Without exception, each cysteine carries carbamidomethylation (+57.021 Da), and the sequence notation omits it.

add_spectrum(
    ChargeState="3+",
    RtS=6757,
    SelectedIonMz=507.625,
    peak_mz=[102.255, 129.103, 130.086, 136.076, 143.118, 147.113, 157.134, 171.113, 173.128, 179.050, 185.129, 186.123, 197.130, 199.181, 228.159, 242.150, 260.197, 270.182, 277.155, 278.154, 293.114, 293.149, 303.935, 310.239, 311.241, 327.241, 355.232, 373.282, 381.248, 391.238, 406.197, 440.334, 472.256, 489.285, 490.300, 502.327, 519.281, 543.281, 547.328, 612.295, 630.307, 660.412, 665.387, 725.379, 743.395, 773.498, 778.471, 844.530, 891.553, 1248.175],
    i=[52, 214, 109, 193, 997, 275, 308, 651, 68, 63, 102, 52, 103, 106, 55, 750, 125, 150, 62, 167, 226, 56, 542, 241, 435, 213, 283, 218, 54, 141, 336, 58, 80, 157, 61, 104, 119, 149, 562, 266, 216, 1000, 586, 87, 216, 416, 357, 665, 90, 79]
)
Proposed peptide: GKDELSLLYELLK, 0.99
Intensity explained: 29%; Neutral mass: 1519.853 Da; Order not fixed by the main ion series: G1-K2, D3-L5
Ion assignments: 129.103 is y1-H2O, 130.086 is y1-NH3, 136.076 is imm. Y, 147.113 is y1, 186.123 is b2, 260.197 is y2, 373.282 is y3, 406.197 is int. LYE, 502.327 is y4, 519.281 is int. LLYE, 543.281 is b5, 612.295 is b6-H2O, 630.307 is b6, 665.387 is y5, 725.379 is b7-H2O, 743.395 is b7, 778.471 is y6, 891.553 is y7

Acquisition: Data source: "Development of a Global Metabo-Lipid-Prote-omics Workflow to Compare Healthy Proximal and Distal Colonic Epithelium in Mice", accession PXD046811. The sample comes from Mus musculus. Conditions of this sample: genotype: wild type; health: healthy. The digesting enzyme was trypsin. Measured on Q Exactive HF-X (HCD).